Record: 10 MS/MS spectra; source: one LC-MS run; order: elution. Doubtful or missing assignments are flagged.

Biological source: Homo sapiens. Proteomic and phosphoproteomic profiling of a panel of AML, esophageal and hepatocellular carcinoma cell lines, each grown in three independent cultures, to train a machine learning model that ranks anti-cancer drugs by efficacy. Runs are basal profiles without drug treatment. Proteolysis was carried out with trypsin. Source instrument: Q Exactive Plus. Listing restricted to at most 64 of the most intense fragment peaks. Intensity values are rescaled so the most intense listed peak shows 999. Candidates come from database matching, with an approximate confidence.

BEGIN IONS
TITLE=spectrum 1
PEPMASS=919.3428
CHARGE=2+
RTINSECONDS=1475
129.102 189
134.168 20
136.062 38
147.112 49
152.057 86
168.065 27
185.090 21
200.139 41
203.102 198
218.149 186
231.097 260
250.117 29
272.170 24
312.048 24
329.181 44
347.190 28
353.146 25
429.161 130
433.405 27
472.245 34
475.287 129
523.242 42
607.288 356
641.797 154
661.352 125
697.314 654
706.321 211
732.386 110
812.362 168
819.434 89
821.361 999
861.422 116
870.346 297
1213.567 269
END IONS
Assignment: TEES[Phospho]PAS[Phospho]DEAGEKEAK
Assignment confidence: 98%
Close rivals: none found
Calculated monoisotopic mass: 1836.6704 Da
Error: +0.4 ppm
Explained intensity: 49%
Backbone bonds with an ion: 8 of 15
Precursor neutral mass: 1836.671 Da
What each peak is:
607.288  y12-H3PO4++
870.346  prec-H3PO4++
1213.567  y12-H3PO4
231.097  b2
203.102  a2
129.102  y1-H2O
218.149  y2
429.161  b4-H3PO4
475.287  y4
661.352  y6
861.422  y8
732.386  y7
147.112  y1
329.181  y3-H2O
523.242  y10-H3PO4++
200.139  y2-H2O
347.190  y3

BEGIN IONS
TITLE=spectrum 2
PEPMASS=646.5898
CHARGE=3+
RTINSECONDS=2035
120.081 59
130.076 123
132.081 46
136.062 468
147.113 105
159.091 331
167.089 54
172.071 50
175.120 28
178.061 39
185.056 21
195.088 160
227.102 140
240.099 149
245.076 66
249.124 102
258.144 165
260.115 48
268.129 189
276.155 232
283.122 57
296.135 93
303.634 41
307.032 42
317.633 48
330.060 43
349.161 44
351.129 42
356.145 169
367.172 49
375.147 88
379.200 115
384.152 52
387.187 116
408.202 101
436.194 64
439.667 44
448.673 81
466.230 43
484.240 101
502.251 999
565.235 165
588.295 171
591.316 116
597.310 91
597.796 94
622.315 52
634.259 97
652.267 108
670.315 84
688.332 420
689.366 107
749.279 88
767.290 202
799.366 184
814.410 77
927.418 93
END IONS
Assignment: GHTAS[Phospho]ESDEQQWPEEK
Assignment confidence: 85%
Close rivals: GHTASES[Phospho]DEQQWPEEK 15%
The fragments leave the site open.
Calculated monoisotopic mass: 1936.7476 Da
Error: -0.0 ppm
Explained intensity: 60%
Backbone bonds with an ion: 8 of 15
Precursor neutral mass: 1936.748 Da
What each peak is under the best match:
502.251  y4
688.332  y5
159.091  imm W
276.155  y2
767.290  b13++
799.366  y6-NH3
356.145  internal-PEE
565.235  b6-H3PO4
258.144  y2-H2O
195.088  b2
227.102  internal-PE
387.187  y3-H2O
652.267  b7-H3PO4
147.113  y1
484.240  y4-H2O
927.418  y7-NH3
296.135  b3
670.315  y5-H2O
448.673  b9-H3PO4++
245.076  internal-DE
436.194  b5-H3PO4
283.122  b6-H3PO4++
384.152  b8-H3PO4++
367.172  b4
349.161  b4-H2O

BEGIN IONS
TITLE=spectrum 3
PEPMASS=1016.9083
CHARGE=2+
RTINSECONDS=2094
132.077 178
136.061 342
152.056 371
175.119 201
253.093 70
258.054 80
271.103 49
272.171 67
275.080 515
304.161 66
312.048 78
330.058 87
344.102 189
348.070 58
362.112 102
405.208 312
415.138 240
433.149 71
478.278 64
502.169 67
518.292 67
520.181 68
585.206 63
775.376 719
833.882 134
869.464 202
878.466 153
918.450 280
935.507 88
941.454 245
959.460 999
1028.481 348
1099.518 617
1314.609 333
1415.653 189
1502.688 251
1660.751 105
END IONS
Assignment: NC[Carbamidomethyl]SASTSQAS[Phospho]PSPC[Carbamidomethyl]ITER
Assignment confidence: 95%
Close rivals: none found
Calculated monoisotopic mass: 2031.8027 Da
Error: -0.3 ppm
Explained intensity: 72%
Backbone bonds with an ion: 10 of 17
Precursor neutral mass: 2031.802 Da
What each peak is:
959.460  y8
775.376  y6
1099.518  y10-H3PO4
275.080  b2
1028.481  y9-H3PO4
1314.609  y12-H3PO4
405.208  y3
1502.688  y14-H3PO4
941.454  y8-H2O
415.138  b4-H2O
175.119  y1
1415.653  y13-H3PO4
344.102  b3-H2O
1660.751  y16-H3PO4
362.112  b3
258.054  b2-NH3
433.149  b4
520.181  b5
518.292  y4
502.169  b5-H2O
304.161  y2

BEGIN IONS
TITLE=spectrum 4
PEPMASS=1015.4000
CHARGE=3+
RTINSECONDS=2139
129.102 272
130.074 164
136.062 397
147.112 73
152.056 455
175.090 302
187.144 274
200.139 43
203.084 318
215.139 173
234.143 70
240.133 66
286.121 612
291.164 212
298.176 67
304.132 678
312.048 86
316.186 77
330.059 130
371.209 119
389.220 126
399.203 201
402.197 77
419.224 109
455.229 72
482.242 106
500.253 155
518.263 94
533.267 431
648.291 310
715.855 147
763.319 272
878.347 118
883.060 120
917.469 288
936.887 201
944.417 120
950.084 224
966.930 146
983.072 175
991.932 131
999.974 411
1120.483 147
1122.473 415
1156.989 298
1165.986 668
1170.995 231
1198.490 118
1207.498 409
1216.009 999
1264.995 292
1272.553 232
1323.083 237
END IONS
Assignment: MATLTSGGEKPNKDLES[Phospho]C[Carbamidomethyl]S[Phospho]DDDNQGSK
Assignment confidence: 85%
Close rivals: none found
Calculated monoisotopic mass: 3043.1825 Da
Error: -1.4 ppm
Explained intensity: 36%
Backbone bonds with an ion: 12 of 26
Precursor neutral mass: 3043.178 Da
What each peak is:
304.132  b3
286.121  b3-H2O
533.267  y5
203.084  b2
648.291  y6
175.090  a2
129.102  y1-H2O
763.319  y7
291.164  y3
399.203  b4-H2O
500.253  b5-H2O
715.855  b14++
878.347  y8
419.224  y4
518.263  b5
316.186  internal-TLT
402.197  y4-NH3
147.112  y1
234.143  y2
298.176  internal-TLT-H2O

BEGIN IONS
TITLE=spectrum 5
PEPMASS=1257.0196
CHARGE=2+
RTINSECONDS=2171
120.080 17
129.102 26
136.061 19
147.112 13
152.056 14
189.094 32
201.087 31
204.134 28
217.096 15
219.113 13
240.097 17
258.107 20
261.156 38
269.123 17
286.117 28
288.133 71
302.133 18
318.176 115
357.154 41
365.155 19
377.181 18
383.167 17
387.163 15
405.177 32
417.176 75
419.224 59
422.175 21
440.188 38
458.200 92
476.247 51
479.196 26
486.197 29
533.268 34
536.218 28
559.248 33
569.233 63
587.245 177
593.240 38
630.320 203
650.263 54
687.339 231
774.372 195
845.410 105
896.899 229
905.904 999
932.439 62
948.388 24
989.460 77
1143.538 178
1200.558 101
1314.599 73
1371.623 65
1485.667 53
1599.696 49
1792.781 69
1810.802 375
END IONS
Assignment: TSS[Phospho]FAEPGGGGGGGGGGPGGSASGPGGTGGGK
Assignment confidence: 50%
Close rivals: TS[Phospho]SFAEPGGGGGGGGGGPGGSASGPGGTGGGK 35%; T[Phospho]SSFAEPGGGGGGGGGGPGGSASGPGGTGGGK 15%
The fragments leave the site open.
Precursor neutral mass: 2512.025 Da
What each peak is under the best match:
905.904  y26++
1810.802  y26
687.339  y9
896.899  y26-H2O++
630.320  y8
774.372  y10
1143.538  y15
318.176  y4
845.410  y11
1200.558  y16
989.460  y13
1314.599  y18
1792.781  y26-H2O
1371.623  y19
932.439  y12
419.224  y5
1485.667  y21
476.247  y6
1599.696  y23
261.156  y3
533.268  y7
405.177  b4-H3PO4
201.087  internal-AE
204.134  y2
129.102  y1-H2O
258.107  b3-H3PO4
120.080  imm F
269.123  internal-PGGG
383.167  internal-PGGGGG
219.113  internal-FA
147.112  y1

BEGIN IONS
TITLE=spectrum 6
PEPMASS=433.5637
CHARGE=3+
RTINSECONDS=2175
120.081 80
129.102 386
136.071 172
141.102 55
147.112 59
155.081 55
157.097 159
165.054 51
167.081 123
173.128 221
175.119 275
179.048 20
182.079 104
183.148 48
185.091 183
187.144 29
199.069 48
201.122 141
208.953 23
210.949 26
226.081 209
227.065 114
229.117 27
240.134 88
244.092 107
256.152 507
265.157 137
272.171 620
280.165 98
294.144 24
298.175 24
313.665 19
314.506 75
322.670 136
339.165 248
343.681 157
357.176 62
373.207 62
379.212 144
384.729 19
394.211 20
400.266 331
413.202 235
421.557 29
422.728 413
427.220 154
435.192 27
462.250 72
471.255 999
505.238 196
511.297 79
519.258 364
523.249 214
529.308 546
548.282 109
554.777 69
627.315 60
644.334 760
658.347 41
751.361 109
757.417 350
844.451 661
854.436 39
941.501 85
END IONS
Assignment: QDLPSLDEKPR isolated at M+1
Assignment confidence: 90%
Close rivals: none found
Calculated monoisotopic mass: 1296.6674 Da
Explained intensity: 78%
Backbone bonds with an ion: 9 of 10
Precursor neutral mass: 1297.669 Da (M+1 peak)
What each peak is:
471.255  y8++
644.334  y5
844.451  y7
272.171  y2
529.308  y4
256.152  y4-H2O++
422.728  y7++
757.417  y6
400.266  y3
175.119  y1
339.165  b3-H2O
413.202  internal-DLPS
173.128  internal-SL-CO
523.249  b5-H2O
226.081  b2-H2O
185.091  internal-PS
157.097  internal-PS-CO
427.220  prec-H2O+++
379.212  y6++
201.122  internal-SL
265.157  y4++
322.670  y5++
167.081  internal-PS-H2O
227.065  b2-NH3
751.361  b7-H2O
244.092  b2
280.165  internal-LPS-H2O
941.501  y8
511.297  y4-H2O
314.506  y8+++
462.250  y8-H2O++
357.176  b3
229.117  internal-DL
298.175  internal-LPS
313.665  y5-H2O++

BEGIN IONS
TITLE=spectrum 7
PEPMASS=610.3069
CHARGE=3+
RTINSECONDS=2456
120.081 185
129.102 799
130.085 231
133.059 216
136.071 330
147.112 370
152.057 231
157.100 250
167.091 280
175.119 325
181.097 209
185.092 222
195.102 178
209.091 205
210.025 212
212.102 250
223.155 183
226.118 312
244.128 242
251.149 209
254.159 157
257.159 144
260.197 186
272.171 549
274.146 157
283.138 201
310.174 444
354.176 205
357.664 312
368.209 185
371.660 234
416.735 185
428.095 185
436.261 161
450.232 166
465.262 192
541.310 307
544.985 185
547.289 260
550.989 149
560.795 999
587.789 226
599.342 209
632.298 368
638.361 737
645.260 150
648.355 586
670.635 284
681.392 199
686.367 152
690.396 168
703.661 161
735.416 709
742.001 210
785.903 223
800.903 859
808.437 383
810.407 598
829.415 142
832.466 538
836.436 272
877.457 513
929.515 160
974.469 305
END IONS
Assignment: SAPTAPT[Phospho]PPPPPPPATPR
Assignment confidence: 65%
Close rivals: S[Phospho]APTAPTPPPPPPPATPR 15%; SAPT[Phospho]APTPPPPPPPATPR 10%
The fragments leave the site open.
Precursor neutral mass: 1827.899 Da
What each peak is under the best match:
638.361  y6
735.416  y7
272.171  y2
832.466  y8
175.119  y1
541.310  y5
465.262  y9++
368.209  y7++
416.735  y8++
929.515  y9
254.159  y2-H2O
645.260  internal-PTAPT[Phospho]P

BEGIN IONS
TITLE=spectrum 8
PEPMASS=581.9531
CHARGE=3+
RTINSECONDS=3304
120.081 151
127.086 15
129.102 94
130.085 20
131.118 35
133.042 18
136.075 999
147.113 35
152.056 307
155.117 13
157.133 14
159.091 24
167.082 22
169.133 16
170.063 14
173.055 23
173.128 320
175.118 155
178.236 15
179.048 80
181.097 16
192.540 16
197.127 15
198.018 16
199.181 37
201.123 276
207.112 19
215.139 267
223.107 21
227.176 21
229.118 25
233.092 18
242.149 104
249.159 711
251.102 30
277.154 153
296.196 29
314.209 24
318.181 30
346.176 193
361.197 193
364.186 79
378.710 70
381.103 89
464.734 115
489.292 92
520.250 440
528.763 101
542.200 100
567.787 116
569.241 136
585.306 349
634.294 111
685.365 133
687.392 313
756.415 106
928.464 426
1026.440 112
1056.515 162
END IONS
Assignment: LYSILQGDS[Phospho]PTKWR
Assignment confidence: 99%
Close rivals: none found
Calculated monoisotopic mass: 1742.8393 Da
Error: -1.0 ppm
Explained intensity: 72%
Backbone bonds with an ion: 8 of 13
Precursor neutral mass: 1742.837 Da
What each peak is:
136.075  imm Y
249.159  a2
928.464  y8-H3PO4
585.306  y10-H3PO4++
173.128  internal-SI-CO
687.392  y5
201.123  internal-SI
361.197  y2
346.176  b3-H2O
175.118  y1
277.154  b2
569.241  y9-NH3++
685.365  y12-H3PO4++
464.734  y8-H3PO4++
1026.440  y8
634.294  y10++
756.415  y6-H3PO4
242.149  internal-LQ
528.763  y9-H3PO4++
489.292  y3
364.186  b3
378.710  y6-H3PO4++
199.181  internal-IL-CO
251.102  internal-YS
296.196  internal-SIL-H2O
159.091  imm W
314.209  internal-SIL
173.055  internal-GD
223.107  internal-YS-CO
227.176  internal-IL
233.092  internal-YS-H2O

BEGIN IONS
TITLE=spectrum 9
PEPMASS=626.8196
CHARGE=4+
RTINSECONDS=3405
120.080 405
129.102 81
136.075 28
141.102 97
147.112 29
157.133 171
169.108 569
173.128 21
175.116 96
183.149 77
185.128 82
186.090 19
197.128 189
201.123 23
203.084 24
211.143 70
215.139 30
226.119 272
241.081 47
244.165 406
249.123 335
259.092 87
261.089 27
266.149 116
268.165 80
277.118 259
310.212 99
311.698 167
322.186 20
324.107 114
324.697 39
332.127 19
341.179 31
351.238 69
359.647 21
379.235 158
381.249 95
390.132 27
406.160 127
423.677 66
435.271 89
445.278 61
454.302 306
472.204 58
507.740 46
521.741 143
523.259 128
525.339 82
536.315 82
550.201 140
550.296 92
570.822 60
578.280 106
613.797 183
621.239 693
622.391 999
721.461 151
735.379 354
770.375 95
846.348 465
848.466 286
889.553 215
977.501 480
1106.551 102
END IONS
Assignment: RS[Phospho]PEAPQPVIAMEEPAVPAPLPK
Assignment confidence: 99%
Close rivals: none found
Calculated monoisotopic mass: 2503.2546 Da
Error: -2.1 ppm
Explained intensity: 62%
Backbone bonds with an ion: 16 of 22
Precursor neutral mass: 2503.249 Da
What each peak is:
622.391  y6
621.239  b5
846.348  b7
244.165  y2
454.302  y4
226.119  internal-PQ
889.553  y9
197.128  internal-PV
613.797  b11++
157.133  internal-IA-CO
311.698  y6++
379.235  internal-PAPL
721.461  y7
521.741  b9++
550.201  b4
523.259  b5-H3PO4
266.149  internal-PAP
324.107  b2
578.280  b10++
310.212  internal-PVI
381.249  internal-PVIA
259.092  internal-EE
185.128  internal-IA
525.339  y5
129.102  y1-H2O
268.165  internal-PAV
183.149  internal-PL-CO
211.143  internal-PL
423.677  b7++
445.278  y9++
472.204  b8++
241.081  internal-EE-H2O
147.112  y1
261.089  internal-ME
390.132  internal-MEE
203.084  internal-AM
359.647  b6++
332.127  internal-AME
Likely interfering peptide: FEELNADLFR, charge 2, m/z 627.31; its peaks: b2 277.118, y2 322.186, b3 406.160, y3 435.271, y4 550.296, y6 735.379, y7 848.466, y8 977.501, y9 1106.551

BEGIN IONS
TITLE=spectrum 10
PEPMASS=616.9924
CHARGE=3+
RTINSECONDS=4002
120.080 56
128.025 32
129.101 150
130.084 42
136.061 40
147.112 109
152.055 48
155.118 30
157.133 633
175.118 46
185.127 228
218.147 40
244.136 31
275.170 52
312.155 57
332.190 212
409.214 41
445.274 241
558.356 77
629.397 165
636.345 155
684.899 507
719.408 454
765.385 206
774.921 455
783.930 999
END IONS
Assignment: ALES[Phospho]PERPFLAILGGAK
Assignment confidence: 99%
Close rivals: none found
Calculated monoisotopic mass: 1847.9547 Da
Error: +0.4 ppm
Explained intensity: 82%
Backbone bonds with an ion: 9 of 16
Precursor neutral mass: 1847.955 Da
What each peak is:
783.930  y15-H3PO4++
157.133  a2
684.899  y13++
719.408  y14-H3PO4++
445.274  y5
185.127  b2
332.190  y4
765.385  b7-H3PO4
629.397  y7
129.101  y1-H2O
147.112  y1
558.356  y6
120.080  imm F
275.170  y3
130.084  y1-NH3
218.147  y2